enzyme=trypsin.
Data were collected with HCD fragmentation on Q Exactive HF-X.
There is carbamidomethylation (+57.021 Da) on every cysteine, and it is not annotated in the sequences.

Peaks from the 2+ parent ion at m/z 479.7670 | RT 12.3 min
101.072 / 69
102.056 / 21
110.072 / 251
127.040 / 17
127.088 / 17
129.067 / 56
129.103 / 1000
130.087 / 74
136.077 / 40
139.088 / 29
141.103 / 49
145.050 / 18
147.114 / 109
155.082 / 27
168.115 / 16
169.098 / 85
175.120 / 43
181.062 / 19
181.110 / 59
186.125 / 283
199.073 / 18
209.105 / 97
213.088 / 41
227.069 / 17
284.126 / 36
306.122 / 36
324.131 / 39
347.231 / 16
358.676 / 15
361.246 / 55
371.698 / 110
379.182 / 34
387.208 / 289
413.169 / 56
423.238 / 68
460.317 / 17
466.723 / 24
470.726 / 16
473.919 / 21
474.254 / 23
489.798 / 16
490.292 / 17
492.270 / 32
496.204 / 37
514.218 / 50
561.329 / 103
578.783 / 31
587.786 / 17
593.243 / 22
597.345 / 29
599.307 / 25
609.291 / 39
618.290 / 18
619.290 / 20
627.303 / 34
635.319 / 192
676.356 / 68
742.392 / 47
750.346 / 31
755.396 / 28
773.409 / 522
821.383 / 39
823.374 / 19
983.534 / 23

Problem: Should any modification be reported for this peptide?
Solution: No, there is none to report.

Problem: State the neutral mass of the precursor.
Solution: It comes to 957.519 Da, via (m/z − 1.00728) × 2.

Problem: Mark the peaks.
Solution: 147.114 (y1 +K), 361.246 (y3 +TL), 490.292 (y4 +E), 561.329 (y5 +A), 676.356 (y6 +D), 773.409 (y7 +P), 387.208 (y7²⁺), 186.125 (b2 +GK), 129.103 (y1-H2O), 130.087 (y1-NH3), 755.396 (y7-H2O), 168.115 (b2-H2O), 169.098 (b2-NH3), 284.126 (internal PDA), 413.169 (internal PDAE), 514.218 (internal PDAET), 627.303 (internal PDAETL), 102.056 (imm(E))

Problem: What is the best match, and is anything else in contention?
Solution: GKPDAETLK
Estimated confidence: near certain, 99%

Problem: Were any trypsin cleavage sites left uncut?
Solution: None were missed.